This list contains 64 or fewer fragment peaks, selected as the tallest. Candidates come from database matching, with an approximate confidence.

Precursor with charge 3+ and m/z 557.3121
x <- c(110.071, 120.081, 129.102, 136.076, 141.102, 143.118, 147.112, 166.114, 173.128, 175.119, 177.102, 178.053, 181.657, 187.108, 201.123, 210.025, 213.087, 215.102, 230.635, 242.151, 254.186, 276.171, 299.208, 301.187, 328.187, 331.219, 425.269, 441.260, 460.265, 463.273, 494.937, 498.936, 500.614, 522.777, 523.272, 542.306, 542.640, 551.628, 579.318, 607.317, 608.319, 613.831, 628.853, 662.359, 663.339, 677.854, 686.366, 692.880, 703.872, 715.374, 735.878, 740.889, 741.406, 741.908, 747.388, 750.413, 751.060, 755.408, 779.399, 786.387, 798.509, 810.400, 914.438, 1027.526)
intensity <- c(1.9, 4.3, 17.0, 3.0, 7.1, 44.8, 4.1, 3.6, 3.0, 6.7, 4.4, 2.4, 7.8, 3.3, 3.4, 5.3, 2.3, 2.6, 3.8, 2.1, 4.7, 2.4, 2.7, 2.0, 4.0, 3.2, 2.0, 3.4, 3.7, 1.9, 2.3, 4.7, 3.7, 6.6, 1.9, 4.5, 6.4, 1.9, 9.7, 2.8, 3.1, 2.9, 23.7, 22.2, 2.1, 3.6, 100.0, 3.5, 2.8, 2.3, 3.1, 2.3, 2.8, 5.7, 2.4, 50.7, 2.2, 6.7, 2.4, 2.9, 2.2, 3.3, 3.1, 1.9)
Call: (cam)-LKDVLLQVEDERR (confidence 0.85)
Monoisotopic mass: 1668.9159 Da | Precursor error: -0.8 ppm | Backbone bonds with an ion: 8 of 12 | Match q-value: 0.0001 | Neutral mass: 1668.914 Da
Interpreted peaks: 686.366 y11++, 750.413 y12++, 143.118 a1+, 628.853 y10++, 579.318 y9++, 141.102 b2-H2O++, 175.119 y1+, 522.777 y8++, 328.187 int(DVL), 230.635 y3++, 460.265 y3+, 500.614 y12+++, 166.114 y2++, 677.854 y11-NH3++, 187.108 int(DV-CO), 331.219 y2+, 914.438 y7-NH3+, 741.406 y12-H2O++, 299.208 b2+, 215.102 int(DV), 242.151 int(LQ), 1027.526 y8-NH3+

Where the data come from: Derived from Mus musculus. Sample details: material: keratinocytes; genotype: Cre-inducible TurboID-MAP3K1 transgenic. Enzyme used for proteolysis: trypsin. Instrument: Orbitrap Eclipse (fragmentation by HCD).